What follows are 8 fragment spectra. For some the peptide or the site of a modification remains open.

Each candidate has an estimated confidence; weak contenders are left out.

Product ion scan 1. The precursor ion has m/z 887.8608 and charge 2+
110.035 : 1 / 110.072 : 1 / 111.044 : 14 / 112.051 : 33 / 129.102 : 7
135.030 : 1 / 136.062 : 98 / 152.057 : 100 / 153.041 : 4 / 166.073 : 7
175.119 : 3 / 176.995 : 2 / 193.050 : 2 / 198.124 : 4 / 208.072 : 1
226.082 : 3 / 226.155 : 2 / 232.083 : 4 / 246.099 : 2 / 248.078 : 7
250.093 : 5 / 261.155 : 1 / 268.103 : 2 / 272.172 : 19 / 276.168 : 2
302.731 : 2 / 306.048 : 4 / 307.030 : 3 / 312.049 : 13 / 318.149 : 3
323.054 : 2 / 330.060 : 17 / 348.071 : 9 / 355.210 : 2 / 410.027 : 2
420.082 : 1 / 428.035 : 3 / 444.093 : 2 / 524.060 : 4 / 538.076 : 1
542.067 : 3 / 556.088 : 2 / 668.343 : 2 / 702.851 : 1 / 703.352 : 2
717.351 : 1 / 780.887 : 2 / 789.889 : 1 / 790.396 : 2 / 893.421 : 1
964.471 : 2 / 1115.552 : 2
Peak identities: 110.07 = imm(H) | 175.12 = y1 | 272.17 = y2 | 355.21 = y3-H3PO4 | 668.34 = y14-H3PO4²⁺ | 893.42 = y9-H3PO4 | 964.47 = y10-H3PO4
Likeliest peptide: S[+79.9663]SSKSGVATGHGADT[+79.9663]PR (60%); or SSS[+79.9663]KSGVATGHGADT[+79.9663]PR (15%); or SS[+79.9663]SKSGVATGHGADT[+79.9663]PR (15%)
The doubt is over which residue is modified.

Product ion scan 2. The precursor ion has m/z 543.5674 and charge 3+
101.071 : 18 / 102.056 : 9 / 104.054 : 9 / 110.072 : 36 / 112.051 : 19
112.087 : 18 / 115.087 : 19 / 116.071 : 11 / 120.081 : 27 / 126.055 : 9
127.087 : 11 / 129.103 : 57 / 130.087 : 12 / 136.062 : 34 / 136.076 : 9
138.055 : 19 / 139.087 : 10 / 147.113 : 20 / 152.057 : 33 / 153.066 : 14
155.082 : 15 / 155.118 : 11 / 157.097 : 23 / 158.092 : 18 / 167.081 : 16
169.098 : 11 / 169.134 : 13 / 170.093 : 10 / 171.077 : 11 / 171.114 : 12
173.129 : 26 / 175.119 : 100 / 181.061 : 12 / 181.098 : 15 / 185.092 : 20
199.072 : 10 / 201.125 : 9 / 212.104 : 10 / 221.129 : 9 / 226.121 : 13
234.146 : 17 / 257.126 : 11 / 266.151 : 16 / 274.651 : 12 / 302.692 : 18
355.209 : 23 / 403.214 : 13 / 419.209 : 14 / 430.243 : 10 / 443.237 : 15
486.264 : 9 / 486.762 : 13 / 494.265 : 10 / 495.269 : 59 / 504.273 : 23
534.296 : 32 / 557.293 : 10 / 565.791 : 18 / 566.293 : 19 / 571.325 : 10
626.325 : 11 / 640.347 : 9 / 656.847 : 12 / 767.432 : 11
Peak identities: 101.07 = a1 | 104.05 = imm(M) | 112.09 = imm(R-NH3) | 153.07 = y2-NH3²⁺ | 158.09 = y1-NH3 | 175.12 = y1 | 199.07 = b2-NH3 | 355.21 = y3-CH4SO | 419.21 = y3 | 494.27 = y8²⁺ | 534.30 = y10-CH4SO²⁺ | 557.29 = y10-H2O²⁺ | 566.29 = y10²⁺
Likeliest peptide: QSS[+79.9663]DSGRPMAIPM[+15.9949]R (50%); or QS[+79.9663]SDSGRPM[+15.9949]AIPMR (30%); or QS[+79.9663]SDSGRPMAIPM[+15.9949]R (10%)
The doubt is over which residue is modified.

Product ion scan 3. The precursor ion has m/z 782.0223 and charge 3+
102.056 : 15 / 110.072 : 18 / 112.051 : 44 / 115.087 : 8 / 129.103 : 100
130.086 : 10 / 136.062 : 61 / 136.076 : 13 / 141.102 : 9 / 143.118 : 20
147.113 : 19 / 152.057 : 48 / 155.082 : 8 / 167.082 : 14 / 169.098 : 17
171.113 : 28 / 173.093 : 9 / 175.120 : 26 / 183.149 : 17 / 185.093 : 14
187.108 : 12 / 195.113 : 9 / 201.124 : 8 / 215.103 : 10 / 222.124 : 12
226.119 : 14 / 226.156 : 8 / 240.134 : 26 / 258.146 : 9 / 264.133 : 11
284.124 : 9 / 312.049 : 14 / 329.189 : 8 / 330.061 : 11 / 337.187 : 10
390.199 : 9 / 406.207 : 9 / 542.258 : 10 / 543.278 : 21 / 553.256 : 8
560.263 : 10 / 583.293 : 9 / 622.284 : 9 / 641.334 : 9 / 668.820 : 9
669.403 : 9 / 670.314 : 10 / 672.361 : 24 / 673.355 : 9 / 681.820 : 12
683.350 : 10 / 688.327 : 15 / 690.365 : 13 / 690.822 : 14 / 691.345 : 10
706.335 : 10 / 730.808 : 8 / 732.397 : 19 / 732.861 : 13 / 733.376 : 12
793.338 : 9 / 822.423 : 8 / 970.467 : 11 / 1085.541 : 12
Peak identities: 110.07 = imm(H) | 129.10 = y1-H2O | 130.09 = y1-NH3 | 143.12 = a2 | 147.11 = y1 | 171.11 = b2 | 733.38 = b8-H3PO4
Likeliest peptide: VATTS[+79.9663]PPPHAT[+79.9663]PVLQHQQM[+15.9949]K (40%); or VATT[+79.9663]S[+79.9663]PPPHATPVLQHQQM[+15.9949]K (5%); or VATT[+79.9663]SPPPHAT[+79.9663]PVLQHQQM[+15.9949]K (5%)
The doubt is over which residue is modified.

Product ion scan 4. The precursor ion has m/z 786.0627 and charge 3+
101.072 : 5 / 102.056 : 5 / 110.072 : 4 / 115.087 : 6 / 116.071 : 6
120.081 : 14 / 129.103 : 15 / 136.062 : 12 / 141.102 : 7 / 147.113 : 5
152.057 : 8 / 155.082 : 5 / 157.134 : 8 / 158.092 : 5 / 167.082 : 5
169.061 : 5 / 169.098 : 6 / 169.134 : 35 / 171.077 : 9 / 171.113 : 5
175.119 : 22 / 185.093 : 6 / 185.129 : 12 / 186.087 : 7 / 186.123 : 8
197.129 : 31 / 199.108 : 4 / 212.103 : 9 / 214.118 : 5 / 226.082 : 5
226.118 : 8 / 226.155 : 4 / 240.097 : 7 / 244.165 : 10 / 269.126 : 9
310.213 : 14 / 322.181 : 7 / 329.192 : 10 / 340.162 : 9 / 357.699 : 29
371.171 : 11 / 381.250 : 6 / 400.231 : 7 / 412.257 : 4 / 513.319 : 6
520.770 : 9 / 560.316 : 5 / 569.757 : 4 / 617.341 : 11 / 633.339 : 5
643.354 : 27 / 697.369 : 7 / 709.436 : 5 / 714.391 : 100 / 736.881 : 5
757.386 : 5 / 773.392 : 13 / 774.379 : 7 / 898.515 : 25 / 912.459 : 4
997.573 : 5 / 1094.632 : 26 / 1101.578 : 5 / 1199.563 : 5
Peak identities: 101.07 = imm(Q) | 158.09 = y1-NH3 | 175.12 = y1 | 212.10 = int PGG | 226.12 = int APG | 310.21 = int PVL | 340.16 = int PGGQ | 357.70 = y7²⁺ | 381.25 = int PVLA | 412.26 = b4-H2O | 560.32 = y5 | 617.34 = y6 | 697.37 = y7-NH3 | 714.39 = y7 | 898.52 = y9 | 997.57 = y10 | 1094.63 = y11
Likeliest peptide: KTSLSTTTSSST[+79.9663]PVLAPGGQVTR (25%); or KTS[+79.9663]LSTTTSSSTPVLAPGGQVTR (10%); or KTSLSTTTSSS[+79.9663]TPVLAPGGQVTR (10%); or KTSLS[+79.9663]TTTSSSTPVLAPGGQVTR (10%)
The doubt is over which residue is modified.

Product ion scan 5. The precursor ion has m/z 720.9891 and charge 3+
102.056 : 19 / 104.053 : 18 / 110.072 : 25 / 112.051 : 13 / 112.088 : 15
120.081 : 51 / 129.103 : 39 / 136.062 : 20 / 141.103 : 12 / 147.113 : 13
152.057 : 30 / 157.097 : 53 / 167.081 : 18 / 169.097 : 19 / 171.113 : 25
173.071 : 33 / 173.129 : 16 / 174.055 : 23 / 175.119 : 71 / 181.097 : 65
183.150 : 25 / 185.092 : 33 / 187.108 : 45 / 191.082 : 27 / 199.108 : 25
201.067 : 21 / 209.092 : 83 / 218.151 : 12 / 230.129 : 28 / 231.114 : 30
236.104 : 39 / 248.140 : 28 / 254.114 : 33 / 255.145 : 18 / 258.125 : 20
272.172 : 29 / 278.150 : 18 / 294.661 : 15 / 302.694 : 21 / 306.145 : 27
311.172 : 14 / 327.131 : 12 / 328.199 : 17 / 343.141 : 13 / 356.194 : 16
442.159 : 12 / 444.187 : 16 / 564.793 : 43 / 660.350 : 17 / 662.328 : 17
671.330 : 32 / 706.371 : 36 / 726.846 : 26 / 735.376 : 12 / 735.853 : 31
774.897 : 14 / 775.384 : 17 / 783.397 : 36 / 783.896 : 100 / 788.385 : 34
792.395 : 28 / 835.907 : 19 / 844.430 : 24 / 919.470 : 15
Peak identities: 102.06 = imm(E) | 104.05 = imm(M) | 110.07 = imm(H) | 112.09 = imm(R-NH3) | 120.08 = imm(F) | 175.12 = y1 | 181.10 = a2 | 191.08 = b2-H2O | 209.09 = b2 | 230.13 = y3²⁺ | 278.15 = a3 | 306.15 = b3 | 564.79 = y9²⁺ | 671.33 = y12-H3PO4²⁺ | 735.85 = y13-H3PO4²⁺ | 788.39 = y6 | 792.40 = y14-H3PO4²⁺ | 835.91 = y15-H3PO4²⁺
Likeliest peptide: [-17.0265]-QPPSSIEGSS[+79.9663]PSRPTMFHR (65%); or [-17.0265]-QPPSSIEGS[+79.9663]SPSRPTMFHR (30%)
The doubt is over which residue is modified.

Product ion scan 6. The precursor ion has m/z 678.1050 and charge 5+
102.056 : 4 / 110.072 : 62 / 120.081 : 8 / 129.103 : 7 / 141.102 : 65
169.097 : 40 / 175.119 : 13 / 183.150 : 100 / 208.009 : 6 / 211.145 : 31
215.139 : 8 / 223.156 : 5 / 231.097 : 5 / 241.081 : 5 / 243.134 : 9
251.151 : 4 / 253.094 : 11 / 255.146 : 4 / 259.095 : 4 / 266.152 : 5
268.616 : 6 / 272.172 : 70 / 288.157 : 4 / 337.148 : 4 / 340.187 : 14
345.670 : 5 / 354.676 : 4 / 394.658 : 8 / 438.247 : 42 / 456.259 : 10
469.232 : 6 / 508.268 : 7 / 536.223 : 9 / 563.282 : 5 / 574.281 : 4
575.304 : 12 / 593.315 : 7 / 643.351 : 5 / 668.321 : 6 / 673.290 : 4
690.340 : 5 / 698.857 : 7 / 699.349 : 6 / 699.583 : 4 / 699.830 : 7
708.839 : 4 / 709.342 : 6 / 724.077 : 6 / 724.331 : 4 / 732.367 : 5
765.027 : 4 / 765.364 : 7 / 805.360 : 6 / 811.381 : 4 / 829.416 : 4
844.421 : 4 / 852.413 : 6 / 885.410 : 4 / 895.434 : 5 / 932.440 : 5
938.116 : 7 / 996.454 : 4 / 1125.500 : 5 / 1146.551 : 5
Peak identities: 102.06 = imm(E) | 110.07 = imm(H) | 141.10 = a2 | 169.10 = b2 | 175.12 = y1 | 183.15 = int PI-CO | 211.15 = int PI | 215.14 = int IE-CO | 223.16 = int HI-CO | 231.10 = int EE-CO | 241.08 = int EE-H2O | 243.13 = int IE | 251.15 = int HI | 253.09 = int DH | 255.15 = y2-NH3 | 259.10 = int EE | 266.15 = b3 | 268.62 = y4²⁺ | 272.17 = y2 | 288.16 = y5-H3PO4²⁺ | 337.15 = y5²⁺ | 340.19 = int PIE | 345.67 = y6-H3PO4²⁺ | 394.66 = y6²⁺ | 438.25 = y4-H3PO4 | 469.23 = int PIEE | 508.27 = b5 | 536.22 = y4 | 575.30 = y5-H3PO4 | 673.29 = y5 | 690.34 = y6-H3PO4 | 698.86 = y12-H3PO4²⁺ | 708.84 = b14-H2O²⁺ | 709.34 = b14-NH3²⁺ | 805.36 = y7-H3PO4 | 829.42 = b17-H3PO4²⁺ | 844.42 = y15-H3PO4²⁺ | 996.45 = b10 | 1146.55 = y10-H3PO4
Likeliest peptide: PAPIEEGSNTPGRQS[+79.9663]PGHHIELVDDHPS[+79.9663]PR (65%); or PAPIEEGSNT[+79.9663]PGRQSPGHHIELVDDHPS[+79.9663]PR (15%); or PAPIEEGS[+79.9663]NTPGRQSPGHHIELVDDHPS[+79.9663]PR (5%)
The doubt is over which residue is modified.

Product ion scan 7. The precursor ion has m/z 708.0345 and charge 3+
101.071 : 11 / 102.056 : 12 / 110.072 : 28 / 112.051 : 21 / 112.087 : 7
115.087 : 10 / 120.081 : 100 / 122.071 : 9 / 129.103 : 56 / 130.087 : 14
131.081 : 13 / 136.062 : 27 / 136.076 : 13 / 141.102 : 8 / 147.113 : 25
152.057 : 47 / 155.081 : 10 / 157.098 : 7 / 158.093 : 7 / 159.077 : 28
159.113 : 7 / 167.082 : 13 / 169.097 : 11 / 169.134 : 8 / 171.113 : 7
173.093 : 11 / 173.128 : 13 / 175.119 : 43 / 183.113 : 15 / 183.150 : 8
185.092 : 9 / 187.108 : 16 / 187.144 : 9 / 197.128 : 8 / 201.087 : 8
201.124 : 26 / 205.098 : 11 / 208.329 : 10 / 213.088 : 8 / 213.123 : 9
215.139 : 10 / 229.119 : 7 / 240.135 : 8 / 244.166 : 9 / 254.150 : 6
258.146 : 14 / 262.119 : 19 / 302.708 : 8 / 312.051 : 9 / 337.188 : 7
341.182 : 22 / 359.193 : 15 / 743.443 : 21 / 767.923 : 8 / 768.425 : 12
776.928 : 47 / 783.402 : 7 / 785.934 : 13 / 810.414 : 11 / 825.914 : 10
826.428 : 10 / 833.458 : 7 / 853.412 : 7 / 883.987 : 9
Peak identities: 112.09 = imm(R-NH3) | 131.08 = a2 | 158.09 = y1-NH3 | 159.08 = b2 | 175.12 = y1 | 240.14 = b3-H2O | 258.15 = b3 | 341.18 = b4-H2O | 359.19 = b4 | 743.44 = y7 | 776.93 = y15-H3PO4²⁺ | 825.91 = y15²⁺ | 883.99 = y17-H3PO4²⁺
Likeliest peptide: SAVTLPSALSDRT[+79.9663]PLSAISR (45%); or SAVTLPS[+79.9663]ALSDRTPLSAISR (25%); or SAVTLPSALS[+79.9663]DRTPLSAISR (15%)
The doubt is over which residue is modified.

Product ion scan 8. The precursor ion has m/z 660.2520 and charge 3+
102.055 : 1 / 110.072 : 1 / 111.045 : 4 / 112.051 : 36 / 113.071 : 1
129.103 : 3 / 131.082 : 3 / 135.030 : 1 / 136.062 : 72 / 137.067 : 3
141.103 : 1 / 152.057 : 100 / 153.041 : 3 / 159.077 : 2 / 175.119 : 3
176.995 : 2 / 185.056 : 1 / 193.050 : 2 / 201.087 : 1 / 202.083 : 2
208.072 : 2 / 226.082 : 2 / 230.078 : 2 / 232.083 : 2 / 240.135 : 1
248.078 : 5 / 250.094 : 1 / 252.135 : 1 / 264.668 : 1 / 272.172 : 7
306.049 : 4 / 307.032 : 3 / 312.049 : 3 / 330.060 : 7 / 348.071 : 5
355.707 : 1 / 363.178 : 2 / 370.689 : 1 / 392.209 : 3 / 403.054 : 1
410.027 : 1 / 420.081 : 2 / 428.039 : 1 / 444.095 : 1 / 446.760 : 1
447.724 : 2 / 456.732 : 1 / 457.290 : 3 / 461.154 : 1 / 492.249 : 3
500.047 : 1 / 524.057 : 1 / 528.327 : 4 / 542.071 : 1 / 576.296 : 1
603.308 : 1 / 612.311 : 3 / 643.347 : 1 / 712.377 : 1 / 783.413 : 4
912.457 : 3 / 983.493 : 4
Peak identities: 102.06 = imm(E) | 131.08 = a2 | 159.08 = b2 | 175.12 = y1 | 264.67 = y5²⁺ | 272.17 = y2 | 392.21 = y8-H3PO4²⁺ | 456.73 = y9-H3PO4²⁺ | 457.29 = y4 | 492.25 = y10-H3PO4²⁺ | 528.33 = y5 | 643.35 = y6 | 712.38 = y7-H3PO4 | 783.41 = y8-H3PO4 | 912.46 = y9-H3PO4 | 983.49 = y10-H3PO4
Likeliest peptide: ASNDDES[+79.9663]VAEAS[+79.9663]DAGKPR (65%); or AS[+79.9663]NDDESVAEAS[+79.9663]DAGKPR (25%)
The doubt is over which residue is modified.

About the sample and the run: Organism(s): Neurospora crassa. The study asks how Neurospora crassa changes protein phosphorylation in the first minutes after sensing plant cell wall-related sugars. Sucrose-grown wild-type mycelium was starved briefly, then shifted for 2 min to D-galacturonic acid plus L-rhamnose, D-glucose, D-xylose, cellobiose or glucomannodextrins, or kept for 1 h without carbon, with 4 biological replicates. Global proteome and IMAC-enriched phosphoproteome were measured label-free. Enzymatic digestion was performed using trypsin. Analysis was carried out on Q Exactive.